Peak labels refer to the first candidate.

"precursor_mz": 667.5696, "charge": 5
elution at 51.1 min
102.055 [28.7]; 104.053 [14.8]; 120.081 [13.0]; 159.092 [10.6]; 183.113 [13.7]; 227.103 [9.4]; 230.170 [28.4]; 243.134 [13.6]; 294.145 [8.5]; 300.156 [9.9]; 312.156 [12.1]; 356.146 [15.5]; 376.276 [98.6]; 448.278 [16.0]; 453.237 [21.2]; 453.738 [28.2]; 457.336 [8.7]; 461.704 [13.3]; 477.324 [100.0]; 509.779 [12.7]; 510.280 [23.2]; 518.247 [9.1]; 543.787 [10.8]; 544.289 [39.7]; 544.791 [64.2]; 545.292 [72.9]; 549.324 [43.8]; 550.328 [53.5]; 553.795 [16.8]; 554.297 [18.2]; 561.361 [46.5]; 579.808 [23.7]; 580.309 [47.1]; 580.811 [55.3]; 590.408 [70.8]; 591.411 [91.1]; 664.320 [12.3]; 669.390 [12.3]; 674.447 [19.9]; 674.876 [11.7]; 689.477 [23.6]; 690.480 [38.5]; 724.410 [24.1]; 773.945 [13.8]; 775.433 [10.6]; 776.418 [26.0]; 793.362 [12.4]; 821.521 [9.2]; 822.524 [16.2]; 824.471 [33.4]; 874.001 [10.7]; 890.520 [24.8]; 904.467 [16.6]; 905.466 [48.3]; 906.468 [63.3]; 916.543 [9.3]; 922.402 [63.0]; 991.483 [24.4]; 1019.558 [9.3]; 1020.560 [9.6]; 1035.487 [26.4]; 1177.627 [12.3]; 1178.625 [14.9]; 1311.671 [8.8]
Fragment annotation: 102.055 = imm. E; 120.081 = imm. F; 230.170 = whole tag; 448.278 = b2; 561.361 = b3; 674.447 = b4; 674.876 = y9(2+); 724.410 = y10(2+); 773.945 = y11(2+); 824.471 = y12(2+); 874.001 = y13(2+); 890.520 = b6; 991.483 = y8
Suggested sequence: [+229.1629]-FAILTDPNSNDGLVTVVK[+229.1629]PIDFETNR, probability 0.90
Formula: C144[13C]8H243N35[15N]2O46
Calculated mass: 3332.8022 Da
Error: +2.8 ppm
Backbone bonds with an ion: 10 of 25
Protein's organism: Rattus norvegicus
Residues the ladder does not order: F1-A2, T5-D6, P7-L13, P19-R26

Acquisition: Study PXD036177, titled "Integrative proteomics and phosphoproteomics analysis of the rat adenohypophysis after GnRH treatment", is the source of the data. Organism: Rattus norvegicus. Sample conditions: material: adenohypophysis; multiplexed conditions: negative control and GnRH (gonadorelin) treated. Proteolytic enzyme: trypsin. These are HCD spectra acquired on Q Exactive HF.